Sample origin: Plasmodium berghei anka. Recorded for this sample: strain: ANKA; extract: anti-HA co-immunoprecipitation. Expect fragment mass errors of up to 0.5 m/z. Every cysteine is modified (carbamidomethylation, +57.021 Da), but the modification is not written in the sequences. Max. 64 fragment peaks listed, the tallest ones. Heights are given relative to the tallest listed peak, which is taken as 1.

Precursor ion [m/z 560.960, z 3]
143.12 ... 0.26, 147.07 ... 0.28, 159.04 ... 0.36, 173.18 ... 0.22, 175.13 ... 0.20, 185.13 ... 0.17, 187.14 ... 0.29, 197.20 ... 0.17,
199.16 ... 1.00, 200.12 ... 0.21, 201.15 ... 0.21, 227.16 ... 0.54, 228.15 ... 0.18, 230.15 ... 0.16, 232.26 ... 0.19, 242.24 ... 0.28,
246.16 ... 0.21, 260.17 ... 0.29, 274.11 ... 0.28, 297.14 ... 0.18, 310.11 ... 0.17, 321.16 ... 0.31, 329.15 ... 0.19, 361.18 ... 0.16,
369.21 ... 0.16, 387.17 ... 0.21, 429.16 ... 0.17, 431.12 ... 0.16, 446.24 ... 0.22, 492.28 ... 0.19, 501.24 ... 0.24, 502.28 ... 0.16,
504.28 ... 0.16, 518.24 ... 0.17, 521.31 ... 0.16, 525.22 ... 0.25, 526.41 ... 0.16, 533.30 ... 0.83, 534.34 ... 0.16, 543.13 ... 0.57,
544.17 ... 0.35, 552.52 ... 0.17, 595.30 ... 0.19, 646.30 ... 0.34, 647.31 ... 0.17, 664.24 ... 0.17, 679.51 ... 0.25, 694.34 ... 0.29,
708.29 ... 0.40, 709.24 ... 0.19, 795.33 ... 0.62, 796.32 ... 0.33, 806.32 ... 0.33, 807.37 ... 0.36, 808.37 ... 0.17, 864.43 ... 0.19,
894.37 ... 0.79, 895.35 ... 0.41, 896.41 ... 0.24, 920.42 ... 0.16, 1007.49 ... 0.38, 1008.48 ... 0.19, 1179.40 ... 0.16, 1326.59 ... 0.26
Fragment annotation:
147.07  y1
260.17  y2
446.24  y3
533.30  y4
646.30  y5
806.32  y6
1179.40  y9
1326.59  y10
664.24  y10++
227.16  b2
518.24  b8++
242.24  y2-H2O
199.16  a2
429.16  b7-H2O++ or y3-NH3
159.04  imm W
534.34  y4 isotope
647.31  y5 isotope
Leading candidate: ILKFDEECISWLK
Probability: 0.99
Runners-up: none in contention
Elemental formula: C78H121N17O22S | Measured neutral mass: 1679.858 Da